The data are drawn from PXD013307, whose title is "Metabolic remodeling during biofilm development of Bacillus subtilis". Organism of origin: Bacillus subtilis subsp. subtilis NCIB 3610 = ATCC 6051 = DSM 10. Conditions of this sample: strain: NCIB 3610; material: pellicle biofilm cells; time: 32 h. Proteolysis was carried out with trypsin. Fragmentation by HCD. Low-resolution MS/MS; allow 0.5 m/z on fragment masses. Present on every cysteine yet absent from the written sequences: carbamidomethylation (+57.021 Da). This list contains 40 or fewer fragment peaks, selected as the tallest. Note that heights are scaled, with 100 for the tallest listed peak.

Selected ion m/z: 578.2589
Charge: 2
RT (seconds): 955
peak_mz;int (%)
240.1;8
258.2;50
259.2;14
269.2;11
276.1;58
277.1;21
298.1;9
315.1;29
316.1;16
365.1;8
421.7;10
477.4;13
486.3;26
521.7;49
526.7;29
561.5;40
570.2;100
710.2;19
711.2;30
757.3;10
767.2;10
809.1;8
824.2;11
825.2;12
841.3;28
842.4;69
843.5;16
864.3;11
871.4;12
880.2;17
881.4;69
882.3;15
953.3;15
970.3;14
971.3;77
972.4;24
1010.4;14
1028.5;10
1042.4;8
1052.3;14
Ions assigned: 276.1 y2 +EK, 710.2 y5 +YRD, 841.3 y6 +M, 970.3 y7 +E, 521.7 y8^2+ +A, 315.1 b3 +NAE, 880.2 b7, 953.3 y7-NH3, 298.1 b3-NH3, 570.2 parent-NH3^2+
ID: NAEMYRDEK
Certainty: 0.99
Not ruled out: none in contention
Modified residues: none
Molecular formula: C47H74N14O18S
Calculated monoisotopic mass: 1154.5026 Da
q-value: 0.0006
Protein match: Uncharacterized methyltransferase YcgJ (ycgJ, O31474)
Position in protein: 10-18
Protein's organism: Bacillus subtilis
Observed mass: 1154.503 Da